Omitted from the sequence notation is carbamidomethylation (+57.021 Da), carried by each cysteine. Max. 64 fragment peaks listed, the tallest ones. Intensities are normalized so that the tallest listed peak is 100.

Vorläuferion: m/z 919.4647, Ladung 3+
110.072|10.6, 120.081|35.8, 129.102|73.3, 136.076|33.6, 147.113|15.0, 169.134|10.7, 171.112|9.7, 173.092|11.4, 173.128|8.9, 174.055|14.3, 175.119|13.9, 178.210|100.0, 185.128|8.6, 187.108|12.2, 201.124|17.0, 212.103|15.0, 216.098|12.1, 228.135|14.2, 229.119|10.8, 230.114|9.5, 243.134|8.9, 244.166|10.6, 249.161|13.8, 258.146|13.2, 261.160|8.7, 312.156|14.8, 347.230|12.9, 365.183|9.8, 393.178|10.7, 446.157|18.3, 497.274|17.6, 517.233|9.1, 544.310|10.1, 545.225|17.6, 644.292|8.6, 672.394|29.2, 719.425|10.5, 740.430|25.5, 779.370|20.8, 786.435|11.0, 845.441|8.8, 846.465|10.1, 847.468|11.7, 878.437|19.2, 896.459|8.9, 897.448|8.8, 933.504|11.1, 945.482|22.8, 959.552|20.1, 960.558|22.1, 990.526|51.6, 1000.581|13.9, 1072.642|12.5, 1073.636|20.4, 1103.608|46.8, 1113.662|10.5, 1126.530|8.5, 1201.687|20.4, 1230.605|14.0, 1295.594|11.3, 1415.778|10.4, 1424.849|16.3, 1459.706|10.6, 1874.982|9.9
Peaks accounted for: none
Interpretation: unassigned
Neutral mass: 2755.372 Da

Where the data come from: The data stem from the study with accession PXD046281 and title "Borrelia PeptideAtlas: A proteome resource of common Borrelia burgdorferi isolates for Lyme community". The sample is from Borreliella burgdorferi. Recorded for this sample: run type: fraction series; strain: B31-5A4; extract: total proteome, high pH reversed-phase fractionation; fraction: fraction 10.